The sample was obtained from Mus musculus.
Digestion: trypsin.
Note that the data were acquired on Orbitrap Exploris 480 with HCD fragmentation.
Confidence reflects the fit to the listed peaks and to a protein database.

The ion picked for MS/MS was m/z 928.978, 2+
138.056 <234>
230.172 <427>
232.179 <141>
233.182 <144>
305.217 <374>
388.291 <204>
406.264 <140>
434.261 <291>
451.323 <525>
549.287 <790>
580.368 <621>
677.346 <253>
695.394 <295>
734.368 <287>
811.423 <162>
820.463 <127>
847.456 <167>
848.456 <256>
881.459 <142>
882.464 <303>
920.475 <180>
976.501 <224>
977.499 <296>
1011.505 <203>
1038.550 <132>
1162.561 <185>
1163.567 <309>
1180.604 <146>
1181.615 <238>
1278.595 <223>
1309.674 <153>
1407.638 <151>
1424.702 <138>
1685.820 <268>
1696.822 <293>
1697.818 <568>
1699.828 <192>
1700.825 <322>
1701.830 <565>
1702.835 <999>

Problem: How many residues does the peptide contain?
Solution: 11 amino acid residues.

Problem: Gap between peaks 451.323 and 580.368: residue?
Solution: The spacing of 129.045 matches glutamate (E), whose residue mass is 129.043.

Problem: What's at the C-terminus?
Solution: Lysine (K)

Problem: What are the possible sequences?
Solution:
1. (tmtpro)-EDQGLEADDEK(tmtpro) (near certain)

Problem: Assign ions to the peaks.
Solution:
m/z 305.217: whole tag
m/z 406.264: a1
m/z 434.261: b1
m/z 451.323: y1
m/z 549.287: b2
m/z 580.368: y2
m/z 677.346: b3
m/z 695.394: y3
m/z 734.368: b4
m/z 847.456: b5
m/z 881.459: y5
m/z 976.501: b6
m/z 1162.561: b8
m/z 1180.604: y8

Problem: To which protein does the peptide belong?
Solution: Isoform 3 of Rab GTPase-activating protein 1-like (Rabgap1l, A6H6A9-3), residues 281 to 291 (other genes whose proteins hold it: 1).